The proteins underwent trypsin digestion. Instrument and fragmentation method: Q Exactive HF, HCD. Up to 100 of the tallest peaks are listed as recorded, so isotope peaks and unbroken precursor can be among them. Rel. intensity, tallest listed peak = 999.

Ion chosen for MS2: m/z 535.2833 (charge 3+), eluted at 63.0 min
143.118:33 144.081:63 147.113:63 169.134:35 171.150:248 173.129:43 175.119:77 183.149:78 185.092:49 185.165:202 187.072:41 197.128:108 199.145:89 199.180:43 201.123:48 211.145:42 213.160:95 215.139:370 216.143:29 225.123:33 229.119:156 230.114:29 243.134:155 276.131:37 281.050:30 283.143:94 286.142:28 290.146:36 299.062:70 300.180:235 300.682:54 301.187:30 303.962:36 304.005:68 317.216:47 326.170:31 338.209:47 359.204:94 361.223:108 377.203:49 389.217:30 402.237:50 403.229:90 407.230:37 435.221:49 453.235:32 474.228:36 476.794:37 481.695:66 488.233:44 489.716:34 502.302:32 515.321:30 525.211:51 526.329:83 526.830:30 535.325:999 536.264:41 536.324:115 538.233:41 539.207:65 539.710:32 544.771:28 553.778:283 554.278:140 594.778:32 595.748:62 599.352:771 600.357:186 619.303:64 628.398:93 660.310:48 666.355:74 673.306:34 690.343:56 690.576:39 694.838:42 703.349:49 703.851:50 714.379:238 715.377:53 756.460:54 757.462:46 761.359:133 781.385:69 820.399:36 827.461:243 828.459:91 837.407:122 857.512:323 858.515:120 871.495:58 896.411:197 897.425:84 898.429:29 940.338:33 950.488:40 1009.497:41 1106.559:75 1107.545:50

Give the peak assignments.
| m/z | ion |
|---|---|
| 147.113 | y1 |
| 171.150 | a2 |
| 199.145 | b2 |
| 544.771 | y9-H2O²⁺ |
| 553.778 | y9²⁺ |
| 554.278 | y9²⁺ iso1 |
| 666.355 | y5 |
| 694.838 | y12-NH3²⁺ |
| 703.349 | y12²⁺ |
| 703.851 | y12²⁺ iso1 |
| 781.385 | y6 |
| 896.411 | y7 |
| 1009.497 | y8 |
| 1106.559 | y9 |

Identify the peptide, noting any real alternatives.
1. VVEGLPIN(deam)DFSREK [very strong, 99%]

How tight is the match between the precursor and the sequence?
The calculated value is m/z 535.2824, and the resulting error is +1.7 ppm.

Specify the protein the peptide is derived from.
Malate dehydrogenase, cytoplasmic (MDH1, Q3T145), residues 299 to 312.

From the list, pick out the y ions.
y1, y5, y6, y7, y8, y9 and y12.